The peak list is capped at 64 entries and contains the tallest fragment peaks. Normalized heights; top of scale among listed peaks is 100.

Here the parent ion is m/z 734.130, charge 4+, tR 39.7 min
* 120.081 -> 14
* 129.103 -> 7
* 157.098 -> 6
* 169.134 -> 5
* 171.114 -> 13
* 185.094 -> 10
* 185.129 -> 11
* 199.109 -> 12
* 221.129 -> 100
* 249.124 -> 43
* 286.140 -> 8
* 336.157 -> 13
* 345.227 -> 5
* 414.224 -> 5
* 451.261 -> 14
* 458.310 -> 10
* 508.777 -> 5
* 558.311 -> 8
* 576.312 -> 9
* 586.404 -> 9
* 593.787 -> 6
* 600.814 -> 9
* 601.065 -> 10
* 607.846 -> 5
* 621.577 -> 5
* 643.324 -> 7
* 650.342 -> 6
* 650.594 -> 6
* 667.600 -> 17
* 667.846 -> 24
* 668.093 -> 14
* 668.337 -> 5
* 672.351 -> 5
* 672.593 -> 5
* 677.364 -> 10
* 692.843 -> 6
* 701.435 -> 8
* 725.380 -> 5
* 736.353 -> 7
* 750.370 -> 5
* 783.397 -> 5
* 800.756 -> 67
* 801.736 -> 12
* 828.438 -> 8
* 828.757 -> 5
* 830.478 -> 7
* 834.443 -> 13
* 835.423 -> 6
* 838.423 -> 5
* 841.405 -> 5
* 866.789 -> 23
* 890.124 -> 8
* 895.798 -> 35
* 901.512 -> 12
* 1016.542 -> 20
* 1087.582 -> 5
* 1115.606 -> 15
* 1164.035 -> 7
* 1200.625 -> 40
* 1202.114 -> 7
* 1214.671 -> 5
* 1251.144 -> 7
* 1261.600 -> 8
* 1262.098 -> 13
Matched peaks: 345.23 -> y3; 458.31 -> y4; 586.40 -> y5; 701.44 -> y6; 830.48 -> y7; 901.51 -> y8; 451.26 -> y8 2+; 1016.54 -> y9; 508.78 -> y9 2+; 1115.61 -> y10; 558.31 -> y10 2+; 1214.67 -> y11; 607.85 -> y11 2+; 1087.58 -> y18 2+; 725.38 -> y18 3+; 1200.63 -> y20 2+; 800.76 -> y20 3+; 1251.14 -> y21 2+; 834.44 -> y21 3+; 866.79 -> y22 3+; 650.34 -> y22 4+; 895.80 -> y23 3+; 249.12 -> b2; 336.16 -> b3; 221.13 -> a2; 157.10 -> internal SP-CO; 171.11 -> internal LG; 185.09 -> internal SP; 199.11 -> internal PT; 286.14 -> internal SPT; 120.08 -> immonium F; 650.59 -> y22 4+ M+1
Candidate peptides:
1. TFSPTPENINREWFVVDAEDKILGR (prob. 99%)
Chemical formula: C132H201N35O41
Calculated monoisotopic mass: 2932.4719 Da
Cleavages seen: 14 of 24
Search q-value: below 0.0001
Protein: Large ribosomal subunit protein uL13 (rplM, Q728T4)
Taxon: Nitratidesulfovibrio vulgaris
Residues the ladder does not order: T1-F2, P6-E7, N8-F14, L23-R25

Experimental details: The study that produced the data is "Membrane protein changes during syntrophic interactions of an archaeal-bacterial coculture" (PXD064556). The study covers Nitratidesulfovibrio vulgaris str. Hildenborough and Methanococcus maripaludis S2. Conditions of this sample: material: whole cells; medium: CCMA medium, anaerobic, 37 °C; time: stationary phase. The proteins had been digested by trypsin. Instrument: Orbitrap Exploris 480, HCD.